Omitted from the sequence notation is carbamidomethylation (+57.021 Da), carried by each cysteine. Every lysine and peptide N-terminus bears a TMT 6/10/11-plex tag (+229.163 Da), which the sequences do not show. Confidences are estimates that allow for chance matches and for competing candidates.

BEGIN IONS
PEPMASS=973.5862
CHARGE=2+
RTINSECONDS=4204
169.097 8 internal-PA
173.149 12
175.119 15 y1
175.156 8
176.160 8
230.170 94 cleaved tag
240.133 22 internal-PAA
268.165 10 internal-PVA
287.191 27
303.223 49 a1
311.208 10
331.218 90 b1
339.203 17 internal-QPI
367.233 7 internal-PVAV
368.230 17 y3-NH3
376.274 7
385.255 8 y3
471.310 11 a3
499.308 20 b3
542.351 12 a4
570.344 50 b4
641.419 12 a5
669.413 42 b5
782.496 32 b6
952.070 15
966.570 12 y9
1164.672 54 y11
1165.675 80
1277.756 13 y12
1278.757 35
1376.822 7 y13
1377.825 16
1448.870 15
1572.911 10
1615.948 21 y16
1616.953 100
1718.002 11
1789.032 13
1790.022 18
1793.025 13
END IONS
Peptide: TPAAVLPTPVAVSQPIR
Confidence: 99%
PTMs: only the fixed ones; Theoretical neutral mass: 1945.1563 Da; Precursor mass error: +0.8 ppm; Cleavages seen: 8 of 16; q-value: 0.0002; Species: Mus musculus; Residues the ladder does not order: P2-A3, P7-T8, P9-Q14, P15-I16

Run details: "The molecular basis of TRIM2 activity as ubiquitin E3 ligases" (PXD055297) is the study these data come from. The study's record names Homo sapiens and Mus musculus. Sample details: method: TMT isobaric labelling, high pH reversed-phase fractionation, nanoLC-MS/MS DDA; fraction: fraction 3. Protein digestion was performed with trypsin. Acquired with HCD fragmentation.